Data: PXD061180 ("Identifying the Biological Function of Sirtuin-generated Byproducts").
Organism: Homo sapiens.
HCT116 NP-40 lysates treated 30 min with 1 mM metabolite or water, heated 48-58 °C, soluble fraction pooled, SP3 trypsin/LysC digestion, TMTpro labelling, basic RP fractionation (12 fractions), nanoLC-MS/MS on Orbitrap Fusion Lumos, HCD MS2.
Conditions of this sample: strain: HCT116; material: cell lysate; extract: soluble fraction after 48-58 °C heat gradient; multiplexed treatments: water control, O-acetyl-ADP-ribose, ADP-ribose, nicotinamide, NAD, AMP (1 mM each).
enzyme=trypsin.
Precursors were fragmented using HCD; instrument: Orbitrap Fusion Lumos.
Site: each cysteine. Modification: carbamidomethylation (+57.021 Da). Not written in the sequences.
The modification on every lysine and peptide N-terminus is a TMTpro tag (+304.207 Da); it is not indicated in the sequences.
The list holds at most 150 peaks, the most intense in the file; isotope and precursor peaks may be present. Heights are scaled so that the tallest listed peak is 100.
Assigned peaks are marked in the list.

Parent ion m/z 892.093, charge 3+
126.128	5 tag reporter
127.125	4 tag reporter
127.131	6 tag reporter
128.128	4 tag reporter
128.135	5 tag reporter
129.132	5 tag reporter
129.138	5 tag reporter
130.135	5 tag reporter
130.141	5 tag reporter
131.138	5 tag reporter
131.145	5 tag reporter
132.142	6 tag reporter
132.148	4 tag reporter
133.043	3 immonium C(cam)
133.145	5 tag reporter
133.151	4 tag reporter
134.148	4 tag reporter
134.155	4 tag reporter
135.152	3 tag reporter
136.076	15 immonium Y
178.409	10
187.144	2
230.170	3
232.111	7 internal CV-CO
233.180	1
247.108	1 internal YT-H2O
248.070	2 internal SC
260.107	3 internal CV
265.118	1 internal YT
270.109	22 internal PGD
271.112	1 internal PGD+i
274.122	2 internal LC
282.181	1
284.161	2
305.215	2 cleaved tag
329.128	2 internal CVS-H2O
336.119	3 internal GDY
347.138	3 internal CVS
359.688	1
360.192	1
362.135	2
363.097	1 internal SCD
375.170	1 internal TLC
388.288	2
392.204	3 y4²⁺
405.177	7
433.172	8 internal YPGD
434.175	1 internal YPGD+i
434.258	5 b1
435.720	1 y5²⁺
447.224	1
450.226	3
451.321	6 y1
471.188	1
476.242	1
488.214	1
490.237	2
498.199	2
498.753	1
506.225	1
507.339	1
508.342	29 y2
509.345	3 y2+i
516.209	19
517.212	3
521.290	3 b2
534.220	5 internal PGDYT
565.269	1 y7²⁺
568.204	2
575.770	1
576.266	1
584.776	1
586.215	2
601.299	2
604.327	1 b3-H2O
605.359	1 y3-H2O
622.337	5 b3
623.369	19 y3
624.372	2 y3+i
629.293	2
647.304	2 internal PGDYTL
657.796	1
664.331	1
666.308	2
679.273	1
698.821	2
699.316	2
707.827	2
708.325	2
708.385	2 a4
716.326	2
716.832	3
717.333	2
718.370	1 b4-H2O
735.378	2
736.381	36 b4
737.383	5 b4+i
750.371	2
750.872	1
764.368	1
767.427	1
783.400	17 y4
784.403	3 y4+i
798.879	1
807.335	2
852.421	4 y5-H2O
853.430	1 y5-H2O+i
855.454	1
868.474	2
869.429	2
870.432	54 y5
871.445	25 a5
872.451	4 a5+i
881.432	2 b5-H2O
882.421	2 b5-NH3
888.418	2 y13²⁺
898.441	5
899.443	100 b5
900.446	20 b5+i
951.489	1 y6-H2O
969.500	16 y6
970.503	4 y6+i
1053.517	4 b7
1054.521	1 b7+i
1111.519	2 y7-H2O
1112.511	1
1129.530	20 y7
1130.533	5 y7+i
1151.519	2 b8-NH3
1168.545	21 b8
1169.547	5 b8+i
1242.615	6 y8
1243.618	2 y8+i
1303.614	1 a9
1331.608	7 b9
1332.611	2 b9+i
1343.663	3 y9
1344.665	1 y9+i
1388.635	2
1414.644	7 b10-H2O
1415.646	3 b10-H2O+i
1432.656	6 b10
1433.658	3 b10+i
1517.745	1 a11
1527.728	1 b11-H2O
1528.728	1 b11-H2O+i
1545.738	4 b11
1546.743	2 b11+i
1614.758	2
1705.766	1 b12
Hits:
* ESTNYPGDYTLCVSCDGK	secure
Modifications: only the fixed ones; Monoisotopic mass: 2673.2548 Da; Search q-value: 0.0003; Species: Homo sapiens; Precursor neutral mass: 2673.257 Da; Residues the ladder does not order: P6-G7